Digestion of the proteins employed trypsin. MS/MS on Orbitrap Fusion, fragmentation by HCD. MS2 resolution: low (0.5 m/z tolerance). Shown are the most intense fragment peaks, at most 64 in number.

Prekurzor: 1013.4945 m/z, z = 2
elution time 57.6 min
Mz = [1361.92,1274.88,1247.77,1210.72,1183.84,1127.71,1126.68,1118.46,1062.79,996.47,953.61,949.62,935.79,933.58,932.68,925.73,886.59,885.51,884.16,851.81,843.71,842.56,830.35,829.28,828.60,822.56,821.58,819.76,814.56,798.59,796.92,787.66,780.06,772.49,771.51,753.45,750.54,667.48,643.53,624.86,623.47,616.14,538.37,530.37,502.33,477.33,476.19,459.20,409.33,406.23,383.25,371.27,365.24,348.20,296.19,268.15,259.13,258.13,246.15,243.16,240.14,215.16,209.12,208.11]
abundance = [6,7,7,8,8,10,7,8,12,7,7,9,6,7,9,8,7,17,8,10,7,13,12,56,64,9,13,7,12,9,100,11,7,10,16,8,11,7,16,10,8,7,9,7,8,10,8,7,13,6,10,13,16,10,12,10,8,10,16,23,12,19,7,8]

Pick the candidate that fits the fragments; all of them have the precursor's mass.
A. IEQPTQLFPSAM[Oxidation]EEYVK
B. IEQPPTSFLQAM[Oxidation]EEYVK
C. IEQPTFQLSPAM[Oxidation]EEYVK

Option B.

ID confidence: 0.99
Annotation: 215.16 (a2), 243.16 (b2), 246.15 (y2), 371.27 (b3), 409.33 (y3), 538.37 (y4), 667.48 (y5), 753.45 (b7), 780.06 (y13^2+), 814.56 (y6), 828.60 (y14^2+), 885.51 (y7), 886.59 (y7 iso1), 996.47 (y8-NH3), 1126.68 (y9)